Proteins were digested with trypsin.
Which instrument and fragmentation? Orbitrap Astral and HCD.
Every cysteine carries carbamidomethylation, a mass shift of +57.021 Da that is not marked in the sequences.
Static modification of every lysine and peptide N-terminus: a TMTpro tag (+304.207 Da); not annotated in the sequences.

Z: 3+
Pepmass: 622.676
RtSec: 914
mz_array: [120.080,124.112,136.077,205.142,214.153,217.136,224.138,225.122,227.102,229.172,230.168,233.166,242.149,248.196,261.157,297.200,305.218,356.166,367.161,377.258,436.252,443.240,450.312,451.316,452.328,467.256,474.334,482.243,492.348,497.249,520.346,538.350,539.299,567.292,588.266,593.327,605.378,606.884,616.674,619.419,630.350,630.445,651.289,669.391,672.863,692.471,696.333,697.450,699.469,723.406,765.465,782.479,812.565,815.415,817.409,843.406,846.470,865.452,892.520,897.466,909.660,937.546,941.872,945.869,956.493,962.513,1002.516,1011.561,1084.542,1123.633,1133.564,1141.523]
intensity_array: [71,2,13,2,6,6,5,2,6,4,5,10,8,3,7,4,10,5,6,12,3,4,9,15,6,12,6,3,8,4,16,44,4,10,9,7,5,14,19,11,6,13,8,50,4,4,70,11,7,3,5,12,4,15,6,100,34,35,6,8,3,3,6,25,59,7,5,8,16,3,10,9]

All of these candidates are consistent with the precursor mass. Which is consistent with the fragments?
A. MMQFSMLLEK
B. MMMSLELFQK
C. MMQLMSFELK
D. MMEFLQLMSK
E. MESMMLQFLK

Result: D, MMEFLQLMSK. Matched b and y fragment ions: 3 for A, 3 for B, 3 for C, 10 for D and 2 for E.

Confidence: 0.99
Matched peaks: 120.080 = imm. F | 214.153 = LQ-CO internal | 242.149 = LQ internal | 261.157 = FL internal | 436.252 = b1+ | 451.316 = y1+ | 520.346 = y2-H2O+ | 538.350 = y2+ | 539.299 = a2+ | 567.292 = b2+ | 616.674 = prec-H2O+++ | 669.391 = y3+ | 696.333 = b3+ | 782.479 = y4+ | 843.406 = b4+ | 892.520 = y5-H2O+ | 956.493 = b5+ | 1084.542 = b6+